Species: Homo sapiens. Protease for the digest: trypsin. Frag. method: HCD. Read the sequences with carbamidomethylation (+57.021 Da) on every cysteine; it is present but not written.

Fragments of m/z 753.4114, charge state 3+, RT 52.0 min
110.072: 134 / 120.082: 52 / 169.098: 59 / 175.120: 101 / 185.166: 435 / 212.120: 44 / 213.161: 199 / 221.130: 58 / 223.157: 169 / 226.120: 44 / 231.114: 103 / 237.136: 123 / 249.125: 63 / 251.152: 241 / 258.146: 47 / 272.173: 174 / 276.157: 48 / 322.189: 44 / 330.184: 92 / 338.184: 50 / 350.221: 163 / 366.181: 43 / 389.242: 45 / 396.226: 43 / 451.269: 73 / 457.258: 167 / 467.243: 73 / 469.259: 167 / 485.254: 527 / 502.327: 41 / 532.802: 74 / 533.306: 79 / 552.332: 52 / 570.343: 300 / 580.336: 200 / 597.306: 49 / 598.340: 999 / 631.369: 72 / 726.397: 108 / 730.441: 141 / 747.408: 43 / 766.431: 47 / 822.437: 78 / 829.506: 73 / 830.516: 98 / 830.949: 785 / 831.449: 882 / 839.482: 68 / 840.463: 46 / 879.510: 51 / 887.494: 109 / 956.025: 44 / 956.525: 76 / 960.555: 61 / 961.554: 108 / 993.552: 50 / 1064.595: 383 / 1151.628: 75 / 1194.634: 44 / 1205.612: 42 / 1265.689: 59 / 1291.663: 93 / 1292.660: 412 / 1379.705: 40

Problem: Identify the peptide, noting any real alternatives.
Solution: FTVHIPALNNSPQLKEFFR
Estimated confidence: 0.99

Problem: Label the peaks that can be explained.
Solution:
  110.072 H immonium
  120.082 F immonium
  169.098 int(PA)
  175.120 y1
  221.130 a2
  223.157 int(HI-28)
  226.120 int(PQ)
  231.114 b2-18
  237.136 int(VH)
  249.125 b2
  251.152 int(HI)
  258.146 int(KE)
  322.189 y2
  330.184 b3-18
  338.184 int(TVH)
  350.221 int(VHI)
  396.226 int(PALN)
  451.269 int(TVHI)
  457.258 a4
  467.243 b4-18
  469.259 y3
  485.254 b4
  532.802 y8^2
  533.306 y8^2+i
  570.343 a5
  597.306 int(PALNNS)
  598.340 b5
  726.397 y5
  747.408 parent-18^3
  766.431 b7
  822.437 y14-17^2
  830.949 y14^2
  831.449 y14^2+i
  839.482 y6
  879.510 b8
  887.494 y15^2
  956.025 y16^2
  956.525 y16^2+i
  993.552 b9
  1064.595 y8
  1151.628 y9
  1194.634 b11
  1379.705 y11

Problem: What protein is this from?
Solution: Sorting nexin-15 (SNX15, Q9NRS6), residues 106 to 124.

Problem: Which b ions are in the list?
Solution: b2, b4, b5, b7, b8, b9 and b11.

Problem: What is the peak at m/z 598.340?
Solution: The peak at m/z 598.340 is the ion b5, which here means the first 5 residues (FTVHI), charge 1+.